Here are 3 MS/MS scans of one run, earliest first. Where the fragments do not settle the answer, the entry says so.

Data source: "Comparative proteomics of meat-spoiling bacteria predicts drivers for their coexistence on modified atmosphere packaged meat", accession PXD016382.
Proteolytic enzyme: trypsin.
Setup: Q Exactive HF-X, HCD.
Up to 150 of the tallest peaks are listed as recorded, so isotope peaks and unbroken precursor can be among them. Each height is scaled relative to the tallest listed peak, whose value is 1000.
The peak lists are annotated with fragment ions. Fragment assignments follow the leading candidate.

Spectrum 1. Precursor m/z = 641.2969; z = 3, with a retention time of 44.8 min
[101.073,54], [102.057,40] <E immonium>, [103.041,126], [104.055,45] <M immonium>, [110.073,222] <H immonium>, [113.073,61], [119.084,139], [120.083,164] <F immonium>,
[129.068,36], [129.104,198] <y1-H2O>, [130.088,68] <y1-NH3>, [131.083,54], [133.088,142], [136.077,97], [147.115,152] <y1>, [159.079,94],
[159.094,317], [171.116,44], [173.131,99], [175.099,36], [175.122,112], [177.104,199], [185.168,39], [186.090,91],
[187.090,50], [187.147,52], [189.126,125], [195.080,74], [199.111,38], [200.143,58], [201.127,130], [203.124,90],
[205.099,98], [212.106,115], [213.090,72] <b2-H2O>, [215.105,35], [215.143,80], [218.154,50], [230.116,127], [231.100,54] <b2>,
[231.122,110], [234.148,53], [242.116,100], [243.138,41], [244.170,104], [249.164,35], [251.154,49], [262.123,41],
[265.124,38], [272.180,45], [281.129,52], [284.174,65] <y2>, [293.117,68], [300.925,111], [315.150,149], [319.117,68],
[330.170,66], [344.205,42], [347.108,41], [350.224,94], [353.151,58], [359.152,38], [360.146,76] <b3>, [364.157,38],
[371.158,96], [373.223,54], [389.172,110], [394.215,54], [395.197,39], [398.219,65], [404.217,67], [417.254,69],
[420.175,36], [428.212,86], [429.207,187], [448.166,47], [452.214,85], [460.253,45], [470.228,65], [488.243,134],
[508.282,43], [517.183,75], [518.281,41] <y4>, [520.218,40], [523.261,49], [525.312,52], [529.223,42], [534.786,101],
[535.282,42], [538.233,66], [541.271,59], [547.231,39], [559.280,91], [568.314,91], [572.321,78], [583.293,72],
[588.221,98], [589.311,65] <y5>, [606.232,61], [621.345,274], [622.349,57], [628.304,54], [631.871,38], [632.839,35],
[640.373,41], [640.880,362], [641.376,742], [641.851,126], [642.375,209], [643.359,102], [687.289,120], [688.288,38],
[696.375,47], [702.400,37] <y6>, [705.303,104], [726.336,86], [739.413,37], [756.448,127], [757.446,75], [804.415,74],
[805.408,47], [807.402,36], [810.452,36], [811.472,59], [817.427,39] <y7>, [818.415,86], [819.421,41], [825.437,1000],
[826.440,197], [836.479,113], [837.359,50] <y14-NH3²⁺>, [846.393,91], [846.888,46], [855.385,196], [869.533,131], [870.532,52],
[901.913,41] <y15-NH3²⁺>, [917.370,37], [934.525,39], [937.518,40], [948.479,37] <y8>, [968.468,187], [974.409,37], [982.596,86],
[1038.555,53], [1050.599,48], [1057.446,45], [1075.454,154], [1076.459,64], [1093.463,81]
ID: TQ(deam)EEFHEAMDLASFHK selected as M+1 (prob. 0.25); alternatively TQEEFHEAMDLASFHK selected as M+2 (prob. 0.15); alternatively something unlisted (prob. 0.60)
Either deamidation, or the instrument picked a heavier isotope.

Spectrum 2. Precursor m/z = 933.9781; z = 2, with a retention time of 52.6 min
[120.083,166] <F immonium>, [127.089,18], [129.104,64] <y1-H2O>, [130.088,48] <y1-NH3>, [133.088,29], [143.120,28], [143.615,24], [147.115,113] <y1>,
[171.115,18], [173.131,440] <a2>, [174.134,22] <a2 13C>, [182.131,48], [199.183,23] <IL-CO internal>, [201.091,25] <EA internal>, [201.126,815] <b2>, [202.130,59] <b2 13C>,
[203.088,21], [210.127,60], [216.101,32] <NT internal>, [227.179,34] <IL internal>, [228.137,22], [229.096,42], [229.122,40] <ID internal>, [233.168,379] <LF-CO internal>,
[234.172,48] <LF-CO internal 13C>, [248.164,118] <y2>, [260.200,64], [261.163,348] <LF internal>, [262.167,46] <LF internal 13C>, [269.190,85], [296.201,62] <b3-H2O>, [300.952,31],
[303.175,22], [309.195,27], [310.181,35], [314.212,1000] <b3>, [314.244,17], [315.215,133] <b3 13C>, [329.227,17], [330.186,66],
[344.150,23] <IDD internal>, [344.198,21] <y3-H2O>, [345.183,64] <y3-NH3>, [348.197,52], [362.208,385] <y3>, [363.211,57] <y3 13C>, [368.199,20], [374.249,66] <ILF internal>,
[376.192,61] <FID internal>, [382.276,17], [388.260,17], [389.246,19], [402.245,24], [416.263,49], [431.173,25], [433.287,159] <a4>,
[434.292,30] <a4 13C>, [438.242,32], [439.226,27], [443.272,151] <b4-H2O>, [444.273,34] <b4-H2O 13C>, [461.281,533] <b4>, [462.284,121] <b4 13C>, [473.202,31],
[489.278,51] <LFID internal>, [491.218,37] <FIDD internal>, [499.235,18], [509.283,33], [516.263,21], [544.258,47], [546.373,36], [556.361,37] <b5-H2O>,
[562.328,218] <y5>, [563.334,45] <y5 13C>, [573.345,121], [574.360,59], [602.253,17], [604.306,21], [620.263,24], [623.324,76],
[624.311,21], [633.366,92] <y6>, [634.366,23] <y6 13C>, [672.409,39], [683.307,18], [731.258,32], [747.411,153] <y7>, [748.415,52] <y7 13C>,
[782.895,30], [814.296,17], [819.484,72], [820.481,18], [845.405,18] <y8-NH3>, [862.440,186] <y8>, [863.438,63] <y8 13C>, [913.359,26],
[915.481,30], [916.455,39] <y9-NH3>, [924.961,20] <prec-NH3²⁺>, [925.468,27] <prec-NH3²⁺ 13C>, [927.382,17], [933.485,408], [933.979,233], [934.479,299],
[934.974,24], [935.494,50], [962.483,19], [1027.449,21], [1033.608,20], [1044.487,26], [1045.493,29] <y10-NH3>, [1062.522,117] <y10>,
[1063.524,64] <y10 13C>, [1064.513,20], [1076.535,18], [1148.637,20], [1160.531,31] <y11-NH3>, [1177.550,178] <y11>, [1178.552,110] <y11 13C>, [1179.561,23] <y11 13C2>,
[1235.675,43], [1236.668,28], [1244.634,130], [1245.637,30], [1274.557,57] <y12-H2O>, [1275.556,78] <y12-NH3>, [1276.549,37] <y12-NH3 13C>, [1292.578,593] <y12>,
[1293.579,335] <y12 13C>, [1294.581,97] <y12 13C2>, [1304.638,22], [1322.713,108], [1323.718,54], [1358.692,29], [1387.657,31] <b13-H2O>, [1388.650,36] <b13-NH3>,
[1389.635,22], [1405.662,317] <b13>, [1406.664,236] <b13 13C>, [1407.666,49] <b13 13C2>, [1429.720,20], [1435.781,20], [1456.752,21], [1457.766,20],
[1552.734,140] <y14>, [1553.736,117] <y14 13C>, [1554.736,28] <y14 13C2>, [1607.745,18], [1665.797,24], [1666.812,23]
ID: SILFIDDEADNATVNTK selected as M+1 (prob. 0.99)
Mods: none
Molecular formula: C80H128N20O31
Explained intensity: 73%
From protein: Z1 domain-containing protein (MX635_10170, A0AAW8RBB1)
Protein positions: 270-286

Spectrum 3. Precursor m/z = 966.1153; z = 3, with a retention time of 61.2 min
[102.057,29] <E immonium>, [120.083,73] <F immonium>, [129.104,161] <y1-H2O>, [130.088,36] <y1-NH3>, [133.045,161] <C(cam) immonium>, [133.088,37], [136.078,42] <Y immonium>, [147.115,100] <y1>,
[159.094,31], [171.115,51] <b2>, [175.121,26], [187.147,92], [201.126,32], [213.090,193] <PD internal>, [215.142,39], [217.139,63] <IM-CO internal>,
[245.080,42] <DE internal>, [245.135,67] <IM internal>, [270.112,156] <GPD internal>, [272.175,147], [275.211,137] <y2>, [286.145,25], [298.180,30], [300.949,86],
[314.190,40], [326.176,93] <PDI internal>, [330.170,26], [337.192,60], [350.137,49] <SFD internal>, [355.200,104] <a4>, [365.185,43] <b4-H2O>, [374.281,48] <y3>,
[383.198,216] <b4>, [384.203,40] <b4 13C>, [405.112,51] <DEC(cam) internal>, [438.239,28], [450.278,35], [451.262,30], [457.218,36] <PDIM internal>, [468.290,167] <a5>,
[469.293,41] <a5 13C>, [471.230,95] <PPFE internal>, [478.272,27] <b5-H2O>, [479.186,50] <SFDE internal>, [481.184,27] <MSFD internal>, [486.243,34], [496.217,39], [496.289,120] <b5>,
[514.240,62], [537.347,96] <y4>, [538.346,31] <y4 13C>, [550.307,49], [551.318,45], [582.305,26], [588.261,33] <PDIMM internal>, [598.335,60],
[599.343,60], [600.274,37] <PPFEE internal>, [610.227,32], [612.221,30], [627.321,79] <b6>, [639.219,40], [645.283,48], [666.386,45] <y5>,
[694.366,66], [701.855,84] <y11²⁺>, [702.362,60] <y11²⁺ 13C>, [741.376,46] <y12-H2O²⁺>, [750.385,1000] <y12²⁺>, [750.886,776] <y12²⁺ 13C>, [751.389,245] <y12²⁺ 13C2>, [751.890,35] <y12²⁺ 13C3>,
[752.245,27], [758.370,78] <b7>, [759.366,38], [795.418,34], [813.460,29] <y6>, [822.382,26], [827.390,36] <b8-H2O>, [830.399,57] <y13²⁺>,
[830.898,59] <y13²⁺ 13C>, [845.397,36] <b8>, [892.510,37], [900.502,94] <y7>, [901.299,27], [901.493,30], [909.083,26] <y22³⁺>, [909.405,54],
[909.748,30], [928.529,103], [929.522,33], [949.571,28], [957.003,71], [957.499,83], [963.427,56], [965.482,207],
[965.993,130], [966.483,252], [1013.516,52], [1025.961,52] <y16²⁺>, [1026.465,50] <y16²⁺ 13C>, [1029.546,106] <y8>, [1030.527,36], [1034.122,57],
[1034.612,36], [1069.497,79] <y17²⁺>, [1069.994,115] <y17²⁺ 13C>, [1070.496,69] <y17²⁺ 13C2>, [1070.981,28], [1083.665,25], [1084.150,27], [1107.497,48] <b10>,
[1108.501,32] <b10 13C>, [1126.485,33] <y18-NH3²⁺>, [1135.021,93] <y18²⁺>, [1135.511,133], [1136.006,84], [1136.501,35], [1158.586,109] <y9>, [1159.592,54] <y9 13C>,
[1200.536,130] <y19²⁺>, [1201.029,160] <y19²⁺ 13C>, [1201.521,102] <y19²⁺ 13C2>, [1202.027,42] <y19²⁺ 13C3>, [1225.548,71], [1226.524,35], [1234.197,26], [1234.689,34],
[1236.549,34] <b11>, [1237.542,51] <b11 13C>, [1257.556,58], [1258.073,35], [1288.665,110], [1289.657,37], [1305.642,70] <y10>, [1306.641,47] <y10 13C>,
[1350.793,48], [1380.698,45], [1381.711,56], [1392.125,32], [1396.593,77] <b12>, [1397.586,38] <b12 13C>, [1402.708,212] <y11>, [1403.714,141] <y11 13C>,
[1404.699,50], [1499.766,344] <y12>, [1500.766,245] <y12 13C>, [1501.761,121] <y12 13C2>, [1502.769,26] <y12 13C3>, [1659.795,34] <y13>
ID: LGPDIMMSFDEC(cam)PPFEESFEYVKK selected as M+1 (prob. 0.99)
Mods: carbamidomethylation on C12
Molecular formula: C131H191N27O41S3
Explained intensity: 69%
From protein: Queuine tRNA-ribosyltransferase (tgt, A0A2R8A231)
Protein positions: 141-164